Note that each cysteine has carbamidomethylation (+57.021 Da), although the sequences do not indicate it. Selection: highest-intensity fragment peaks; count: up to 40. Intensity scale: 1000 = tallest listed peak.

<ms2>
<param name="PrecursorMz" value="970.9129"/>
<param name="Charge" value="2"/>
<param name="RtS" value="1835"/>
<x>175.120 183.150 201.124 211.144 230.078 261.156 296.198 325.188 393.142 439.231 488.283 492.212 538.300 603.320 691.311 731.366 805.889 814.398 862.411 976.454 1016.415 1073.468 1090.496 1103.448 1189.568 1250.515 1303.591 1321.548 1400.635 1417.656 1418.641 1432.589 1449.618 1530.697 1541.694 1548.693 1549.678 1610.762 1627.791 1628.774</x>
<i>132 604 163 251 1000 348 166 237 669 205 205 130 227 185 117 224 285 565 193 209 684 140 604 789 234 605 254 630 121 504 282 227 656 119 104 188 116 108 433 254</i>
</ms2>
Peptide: DNYVQAFSPCYYEER
Confidence in the match: almost certain, 99%
Modified residues: only the fixed ones; Formula: C86H117N21O29S; Theoretical neutral mass: 1939.8047 Da; Precursor mass error: +3.4 ppm; Share of listed intensity explained: 45%; Cleavages seen: 8 of 14; Neutral mass: 1939.811 Da; Order not fixed by the main ion series: D1-N2, P9-E14
Peak identities:
175.120	y1+
1016.415	y7+
1103.448	y8+
1250.515	y9+
1321.548	y10+
1449.618	y11+
1548.693	y12+
230.078	b2+
393.142	b3+
492.212	b4+
691.311	b6+
1432.589	y11-NH3+
1530.697	y12-H2O+
Looks chimeric with: LSIPINNVNNMQDNINK (2+, m/z 971.00): b2+ 201.124, y2+ 261.156, y4+ 488.283, y7+ 862.411, y8+ 976.454, y9+ 1090.496, y10+ 1189.568, y12+ 1417.656, y14+ 1627.791

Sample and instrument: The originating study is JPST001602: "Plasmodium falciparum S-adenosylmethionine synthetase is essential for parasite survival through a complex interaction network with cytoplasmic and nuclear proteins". Experimental condition: organism: Plasmodium falciparum; strain: NF54; extract: streptavidin pull-down of biotinylated proteins; method: nanoLC-MS/MS Orbitrap Exploris 480 DDA positive mode. The peptides result from digestion with trypsin. Method used for fragmentation: HCD.